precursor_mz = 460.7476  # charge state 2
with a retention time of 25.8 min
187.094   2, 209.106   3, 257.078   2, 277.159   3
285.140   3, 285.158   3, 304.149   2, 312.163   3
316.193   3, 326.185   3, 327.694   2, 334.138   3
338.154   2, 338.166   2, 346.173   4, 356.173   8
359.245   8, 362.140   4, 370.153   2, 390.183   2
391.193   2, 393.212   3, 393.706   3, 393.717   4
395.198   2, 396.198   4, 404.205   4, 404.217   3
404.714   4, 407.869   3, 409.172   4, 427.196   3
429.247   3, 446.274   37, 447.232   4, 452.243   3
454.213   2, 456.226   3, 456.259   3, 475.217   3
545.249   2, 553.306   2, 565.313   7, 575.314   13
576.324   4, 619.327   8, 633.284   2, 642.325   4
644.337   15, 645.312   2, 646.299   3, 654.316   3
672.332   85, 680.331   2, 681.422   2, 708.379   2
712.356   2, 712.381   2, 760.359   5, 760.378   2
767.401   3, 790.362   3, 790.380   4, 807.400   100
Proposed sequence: LYS[Dehydrated]ESLAR
Probability correct: 90%
Other candidates: -
Theoretical neutral mass: 919.4763 Da; Mass error: +4.7 ppm; Share of listed intensity explained: 45%; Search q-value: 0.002; Observed mass: 919.481 Da; Order not fixed by the main ion series: L6-R8
Matched peaks:
* 277.159 = b(2)
* 346.173 = b(3)
* 359.245 = y(3)
* 395.198 = y(7)-H2O^2+
* 404.205 = y(7)^2+
* 429.247 = y(4)-NH3
* 446.274 = y(4)
* 475.217 = b(4)
* 575.314 = y(5)
* 644.337 = y(6)
* 790.380 = y(7)-NH3
* 807.400 = y(7)

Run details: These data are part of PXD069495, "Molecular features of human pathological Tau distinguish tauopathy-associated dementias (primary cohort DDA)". In terms of species, the sample is from Homo sapiens. Sample conditions: material: cerebral cortex; clinical group: chronic traumatic encephalopathy; extract: sarkosyl-insoluble fraction. The protease used was trypsin. The instrument used was timsTOF Pro.